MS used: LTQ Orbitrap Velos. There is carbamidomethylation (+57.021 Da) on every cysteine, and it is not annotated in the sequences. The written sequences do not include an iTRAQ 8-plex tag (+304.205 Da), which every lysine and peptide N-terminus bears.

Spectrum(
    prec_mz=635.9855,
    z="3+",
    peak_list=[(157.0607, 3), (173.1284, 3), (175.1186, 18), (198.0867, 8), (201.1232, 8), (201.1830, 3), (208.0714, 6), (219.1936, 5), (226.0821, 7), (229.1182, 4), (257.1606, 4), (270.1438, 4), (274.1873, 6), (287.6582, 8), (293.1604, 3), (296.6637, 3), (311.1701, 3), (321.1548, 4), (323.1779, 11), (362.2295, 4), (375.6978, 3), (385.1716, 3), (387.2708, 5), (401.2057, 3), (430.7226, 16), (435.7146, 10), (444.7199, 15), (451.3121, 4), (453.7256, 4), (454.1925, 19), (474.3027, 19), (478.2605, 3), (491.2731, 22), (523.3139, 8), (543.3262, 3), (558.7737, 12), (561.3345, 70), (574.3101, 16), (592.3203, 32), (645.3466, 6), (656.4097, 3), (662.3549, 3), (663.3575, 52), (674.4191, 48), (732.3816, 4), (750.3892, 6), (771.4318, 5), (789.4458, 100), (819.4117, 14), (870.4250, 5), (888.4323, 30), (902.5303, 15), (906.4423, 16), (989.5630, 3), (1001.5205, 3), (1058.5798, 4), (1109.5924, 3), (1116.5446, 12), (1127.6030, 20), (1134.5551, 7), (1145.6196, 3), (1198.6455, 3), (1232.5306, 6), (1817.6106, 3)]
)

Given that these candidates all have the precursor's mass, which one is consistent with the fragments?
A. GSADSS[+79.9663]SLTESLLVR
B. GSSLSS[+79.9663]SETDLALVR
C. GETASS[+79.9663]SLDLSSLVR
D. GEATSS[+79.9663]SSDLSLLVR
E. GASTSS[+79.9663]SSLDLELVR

GETASS[+79.9663]SLDLSSLVR, labeled C.

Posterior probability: 90%
Next best: GETASSS[+79.9663]LDLSSLVR (10%)
Interpreted peaks for the first candidate:
| m/z | ion |
|---|---|
| 175.1186 | y1 |
| 274.1873 | y2 |
| 387.2708 | y3 |
| 474.3027 | y4 |
| 561.3345 | y5 |
| 674.4191 | y6 |
| 789.4458 | y7 |
| 902.5303 | y8 |
| 989.5630 | y9 |
| 362.2295 | b1 |
| 491.2731 | b2 |
| 592.3203 | b3 |
| 663.3575 | b4 |
| 750.3892 | b5 |
| 1232.5306 | b9 |
| 257.1606 | y2-NH3 |
| 543.3262 | y5-H2O |
| 656.4097 | y6-H2O |
| 771.4318 | y7-H2O |
| 1058.5798 | y10-H3PO4 |
| 1145.6196 | y11-H3PO4 |
| 574.3101 | b3-H2O |
| 645.3466 | b4-H2O |
| 732.3816 | b5-H2O |
| 819.4117 | b6-H3PO4 |
| 906.4423 | b7-H3PO4 |
| 1134.5551 | b9-H3PO4 |
| 173.1284 | internal SL-CO |
| 201.1232 | internal SL |
| 229.1182 | internal LD |